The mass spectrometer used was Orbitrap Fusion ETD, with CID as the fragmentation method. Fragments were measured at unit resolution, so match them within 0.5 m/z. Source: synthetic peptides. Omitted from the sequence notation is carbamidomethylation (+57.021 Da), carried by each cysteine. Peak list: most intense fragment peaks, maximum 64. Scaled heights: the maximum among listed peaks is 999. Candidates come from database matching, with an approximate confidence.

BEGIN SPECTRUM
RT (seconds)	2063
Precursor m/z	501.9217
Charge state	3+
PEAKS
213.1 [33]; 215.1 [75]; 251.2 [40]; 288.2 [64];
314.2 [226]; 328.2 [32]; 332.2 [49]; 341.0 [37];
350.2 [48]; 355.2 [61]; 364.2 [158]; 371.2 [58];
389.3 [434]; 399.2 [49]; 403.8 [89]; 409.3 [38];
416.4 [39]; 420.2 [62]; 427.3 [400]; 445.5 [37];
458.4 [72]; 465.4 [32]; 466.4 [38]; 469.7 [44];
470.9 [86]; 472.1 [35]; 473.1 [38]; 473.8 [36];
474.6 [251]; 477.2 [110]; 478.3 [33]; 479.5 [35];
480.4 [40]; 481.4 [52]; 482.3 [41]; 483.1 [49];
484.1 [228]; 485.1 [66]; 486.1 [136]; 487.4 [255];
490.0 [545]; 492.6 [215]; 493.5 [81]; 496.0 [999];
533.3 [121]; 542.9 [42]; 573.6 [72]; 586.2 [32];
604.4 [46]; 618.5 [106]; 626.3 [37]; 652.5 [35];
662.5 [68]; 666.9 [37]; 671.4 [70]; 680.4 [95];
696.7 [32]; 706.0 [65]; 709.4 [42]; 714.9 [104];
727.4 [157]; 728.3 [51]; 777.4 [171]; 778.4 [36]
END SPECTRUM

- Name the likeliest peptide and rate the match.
  LHIDM(ox)TPFLKESG, confident, 99%

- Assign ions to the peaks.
  prec-H2O^3 at 496.0 | y7^2 at 389.3 | y7 at 777.4 | b3 or b6^2 at 364.2 | b6 at 727.4 | b8^2 at 486.1 | y5 at 533.3 | b12^3 or b8-H2O^2 at 477.2 | y11-H2O^2 at 618.5 | b12^2 at 714.9 | y6 at 680.4 | b7-H2O^2 at 403.8 | y4 at 420.2 | b6 iso1 at 728.3 | b2 at 251.2 | b5 at 626.3 | y7 iso1 at 778.4

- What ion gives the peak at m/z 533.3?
  The ion at m/z 533.3 is y5, corresponding to the last 5 residues (LKESG), charge 1+.

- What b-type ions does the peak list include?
  b2, b5, b6, b8 and b12.

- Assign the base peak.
  The ion observed at m/z 496.0 is prec-H2O^3. It represents the whole peptide after loss of water.